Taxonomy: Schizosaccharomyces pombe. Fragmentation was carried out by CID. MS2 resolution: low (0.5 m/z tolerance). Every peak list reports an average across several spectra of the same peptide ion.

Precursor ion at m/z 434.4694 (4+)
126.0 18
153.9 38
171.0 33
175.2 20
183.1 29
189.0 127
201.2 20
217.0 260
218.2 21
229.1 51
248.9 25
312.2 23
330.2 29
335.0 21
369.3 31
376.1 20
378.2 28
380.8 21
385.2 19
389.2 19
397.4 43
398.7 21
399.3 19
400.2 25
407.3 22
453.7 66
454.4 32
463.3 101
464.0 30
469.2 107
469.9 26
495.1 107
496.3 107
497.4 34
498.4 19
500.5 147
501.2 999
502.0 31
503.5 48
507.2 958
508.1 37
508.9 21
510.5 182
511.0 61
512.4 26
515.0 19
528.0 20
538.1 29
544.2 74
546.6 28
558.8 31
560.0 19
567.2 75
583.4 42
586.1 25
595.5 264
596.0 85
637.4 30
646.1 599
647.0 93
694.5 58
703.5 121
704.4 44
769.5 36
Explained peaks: 501.2 = y13-H2O+++ or y8-H2O++; 507.2 = y13+++; 646.1 = y11++; 595.5 = y10++; 217.0 = b2; 510.5 = y8++; 189.0 = a2; 703.5 = y12++ or b13-H2O++; 453.7 = y7++; 583.4 = y5; 769.5 = y6; 330.2 = b3; 175.2 = y1
Interpretation: SELDTGILHWSPSHR (almost certain)
Modified residues: none
Formula: C76H115N23O24
Calculated mass: 1733.8485 Da
Explained intensity: 64%
Cleavages seen: 9 of 14
Protein match: V-type proton ATPase subunit H (vma13, O14265)
Location: 336-350
Organism: Schizosaccharomyces pombe